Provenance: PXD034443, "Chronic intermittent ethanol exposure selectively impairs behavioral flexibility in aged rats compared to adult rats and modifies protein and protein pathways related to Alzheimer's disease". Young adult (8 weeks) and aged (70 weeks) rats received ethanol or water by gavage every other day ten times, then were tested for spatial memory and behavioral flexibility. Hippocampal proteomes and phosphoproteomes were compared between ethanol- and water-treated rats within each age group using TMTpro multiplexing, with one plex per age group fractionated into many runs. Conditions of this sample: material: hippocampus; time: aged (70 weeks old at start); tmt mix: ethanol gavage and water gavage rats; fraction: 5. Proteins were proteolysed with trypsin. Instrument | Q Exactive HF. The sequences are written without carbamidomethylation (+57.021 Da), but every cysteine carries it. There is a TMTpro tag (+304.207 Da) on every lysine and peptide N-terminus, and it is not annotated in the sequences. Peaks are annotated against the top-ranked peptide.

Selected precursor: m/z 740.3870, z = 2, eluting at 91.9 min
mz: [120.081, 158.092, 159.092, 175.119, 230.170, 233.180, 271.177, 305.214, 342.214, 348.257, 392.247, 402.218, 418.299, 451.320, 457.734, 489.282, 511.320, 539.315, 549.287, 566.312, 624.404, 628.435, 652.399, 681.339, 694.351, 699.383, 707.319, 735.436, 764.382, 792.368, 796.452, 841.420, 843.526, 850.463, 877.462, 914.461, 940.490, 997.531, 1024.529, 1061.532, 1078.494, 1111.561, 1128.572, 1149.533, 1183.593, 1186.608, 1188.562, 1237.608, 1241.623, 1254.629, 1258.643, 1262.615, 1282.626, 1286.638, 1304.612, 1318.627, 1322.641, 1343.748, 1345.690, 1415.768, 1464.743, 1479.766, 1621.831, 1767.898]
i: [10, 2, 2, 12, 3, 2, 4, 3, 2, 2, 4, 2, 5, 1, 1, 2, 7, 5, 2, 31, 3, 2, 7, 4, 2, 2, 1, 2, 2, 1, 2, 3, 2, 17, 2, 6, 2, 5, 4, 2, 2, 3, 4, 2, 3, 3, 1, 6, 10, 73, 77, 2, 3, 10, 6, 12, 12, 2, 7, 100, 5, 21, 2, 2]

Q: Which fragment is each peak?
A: 175.119: y1 +R, 566.312: y4 +FML, 681.339: y5 +D, 392.247: b1 +S, 539.315: b2 +F, 652.399: b3 +L, 914.461: b5 +M(ox)D, 1061.532: b6 +F, 158.092: y1-NH3, 271.177: y2-NH3, 402.218: y3-NH3, 549.287: y4-NH3, 877.462: y7-CH4SO, 1024.529: y8-CH4SO, 735.436: b4-CH4SO, 850.463: b5-CH4SO, 997.531: b6-CH4SO, 1128.572: b7-CH4SO, 511.320: a2, 624.404: a3, 1479.766: p, 120.081: imm(F), 305.214: intact tag

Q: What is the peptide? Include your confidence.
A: SFLM(ox)DFMLR, almost certain, 99%
Probably co-isolated: IPLSQLLASDNMTINQR (3+), giving 628.435: b3, 843.526: b5, 1078.494: y9, 1149.533: y10, 1262.615: y11